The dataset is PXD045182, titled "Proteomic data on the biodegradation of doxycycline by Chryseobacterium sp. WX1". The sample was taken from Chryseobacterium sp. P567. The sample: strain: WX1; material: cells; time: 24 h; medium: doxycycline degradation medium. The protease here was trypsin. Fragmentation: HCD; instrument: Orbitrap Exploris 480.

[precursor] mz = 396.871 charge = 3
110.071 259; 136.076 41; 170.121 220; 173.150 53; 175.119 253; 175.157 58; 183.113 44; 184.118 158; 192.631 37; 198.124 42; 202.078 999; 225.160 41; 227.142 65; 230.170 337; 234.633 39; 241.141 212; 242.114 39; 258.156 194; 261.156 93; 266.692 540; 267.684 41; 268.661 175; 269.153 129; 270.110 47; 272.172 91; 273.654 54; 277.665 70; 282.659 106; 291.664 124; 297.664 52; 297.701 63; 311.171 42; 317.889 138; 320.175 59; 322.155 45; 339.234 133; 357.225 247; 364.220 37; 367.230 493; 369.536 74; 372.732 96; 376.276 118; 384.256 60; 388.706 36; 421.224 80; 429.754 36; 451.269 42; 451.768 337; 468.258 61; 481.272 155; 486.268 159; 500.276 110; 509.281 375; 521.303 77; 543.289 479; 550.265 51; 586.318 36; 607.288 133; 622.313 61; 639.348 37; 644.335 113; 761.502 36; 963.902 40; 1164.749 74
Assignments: 175.119 y1; 322.155 y2; 421.224 y3; 550.265 y4; 607.288 y5; 367.230 b1; 184.118 b1^2; 481.272 b2; 241.141 b2^2; 291.664 b3^2; 639.348 b4; 320.175 b4^2; 258.156 y2-64; 357.225 y3-64; 486.268 y4-64; 543.289 y5-64; 644.335 y6-64; 282.659 b3-18^2; 622.313 b4-17; 311.171 b4-18^2; 339.234 a1; 110.071 immonium H; 230.170 tag ion
Best hit: [+229.1629]-HNTGEVM[+15.9949]R (almost certain)
Modified residues: a TMT 6/10/11-plex tag on the N-terminus and oxidation on M7
Formula: C45[13C]4H82N15[15N]O16S
Monoisotopic mass: 1187.5920 Da
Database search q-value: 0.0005
From protein: 3-hydroxyacyl-CoA dehydrogenase (EU348_03945, A0A411DJ02)
Measured neutral mass: 1187.591 Da